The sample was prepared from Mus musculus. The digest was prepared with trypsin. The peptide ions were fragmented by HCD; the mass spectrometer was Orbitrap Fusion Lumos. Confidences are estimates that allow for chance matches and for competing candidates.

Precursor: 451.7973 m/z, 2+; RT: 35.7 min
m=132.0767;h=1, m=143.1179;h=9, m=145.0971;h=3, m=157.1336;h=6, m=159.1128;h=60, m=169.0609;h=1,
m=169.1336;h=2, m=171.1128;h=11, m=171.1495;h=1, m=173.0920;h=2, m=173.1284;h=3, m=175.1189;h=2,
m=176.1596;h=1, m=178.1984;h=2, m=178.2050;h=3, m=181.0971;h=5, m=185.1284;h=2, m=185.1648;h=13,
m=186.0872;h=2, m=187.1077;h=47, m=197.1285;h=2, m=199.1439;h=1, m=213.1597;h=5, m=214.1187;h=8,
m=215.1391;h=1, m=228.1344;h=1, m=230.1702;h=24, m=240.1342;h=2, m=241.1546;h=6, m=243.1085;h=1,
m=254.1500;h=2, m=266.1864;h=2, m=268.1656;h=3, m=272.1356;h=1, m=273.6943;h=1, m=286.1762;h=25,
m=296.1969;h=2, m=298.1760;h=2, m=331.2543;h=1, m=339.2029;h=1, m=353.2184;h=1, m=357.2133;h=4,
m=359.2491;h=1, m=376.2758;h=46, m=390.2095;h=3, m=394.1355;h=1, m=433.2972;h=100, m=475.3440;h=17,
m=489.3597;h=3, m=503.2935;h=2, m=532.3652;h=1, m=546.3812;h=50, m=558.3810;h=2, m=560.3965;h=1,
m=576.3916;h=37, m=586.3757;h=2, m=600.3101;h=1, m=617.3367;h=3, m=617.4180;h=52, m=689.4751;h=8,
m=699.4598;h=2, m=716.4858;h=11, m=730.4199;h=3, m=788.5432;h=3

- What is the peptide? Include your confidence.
  SVVALGK(+229.16)
Assignment confidence: highly likely

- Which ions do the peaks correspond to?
  376.2758,y1 +K(+229.16)
433.2972,y2 +G
546.3812,y3 +L
617.4180,y4 +A
716.4858,y5 +V
187.1077,b2 +SV
286.1762,b3 +V
357.2133,b4 +A
359.2491,y1-NH3
699.4598,y5-NH3
268.1656,b3-H2O
339.2029,b4-H2O
159.1128,a2
143.1179,int. VA-CO
157.1336,int. AL-CO
171.1128,int. VA
171.1495,int. VV-CO
185.1284,int. AL
199.1439,int. VV
230.1702,tag ion

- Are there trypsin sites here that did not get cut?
  None present.

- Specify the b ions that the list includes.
  b2, b3 and b4.

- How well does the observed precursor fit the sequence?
  The m/z calculates to 451.7973, so the error is +0.1 ppm.